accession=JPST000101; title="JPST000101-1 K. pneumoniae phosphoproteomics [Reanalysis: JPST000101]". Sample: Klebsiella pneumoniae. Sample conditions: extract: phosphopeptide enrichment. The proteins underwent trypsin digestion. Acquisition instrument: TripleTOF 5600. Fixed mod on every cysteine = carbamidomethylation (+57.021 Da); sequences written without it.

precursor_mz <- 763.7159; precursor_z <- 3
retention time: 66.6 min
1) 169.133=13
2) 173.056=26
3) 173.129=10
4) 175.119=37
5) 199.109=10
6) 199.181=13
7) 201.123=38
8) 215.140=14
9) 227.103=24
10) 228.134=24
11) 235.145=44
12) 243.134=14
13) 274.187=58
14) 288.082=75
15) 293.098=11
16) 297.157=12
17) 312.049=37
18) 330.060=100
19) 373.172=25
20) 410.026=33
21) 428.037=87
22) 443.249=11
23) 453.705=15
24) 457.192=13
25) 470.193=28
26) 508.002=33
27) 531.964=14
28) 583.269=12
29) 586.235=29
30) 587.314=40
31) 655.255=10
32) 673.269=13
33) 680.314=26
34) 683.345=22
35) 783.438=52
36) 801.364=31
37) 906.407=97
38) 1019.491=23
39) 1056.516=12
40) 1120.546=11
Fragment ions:
y6: 680.31
y8 +PE: 906.41
y8++: 453.71
y9 +L: 1019.49
y10 +T: 1120.55
b2 +DG: 173.06
b3 +D: 288.08
b5-H2O: 470.19
b6-H2O: 583.27
GDIS internal: 373.17
SILE internal: 443.25
PETE internal: 457.19
PETEE internal: 586.24
PETEES internal: 673.27
Suggested sequence: DGDISILELNVTLPETEESKS
Probability correct: 90%
Modifications: none; Molecular formula: C97H161N23O40; Theoretical neutral mass: 2288.1271 Da; Precursor error: -0.5 ppm; Explained intensity: 34%; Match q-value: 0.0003; Source protein: Cell division topological specificity factor (minE, A6TAX5); Residues: 69-89; Precursor neutral mass: 2288.126 Da; Order taken from the database: D1-G2, I4-V11, P14-E15, T16-S21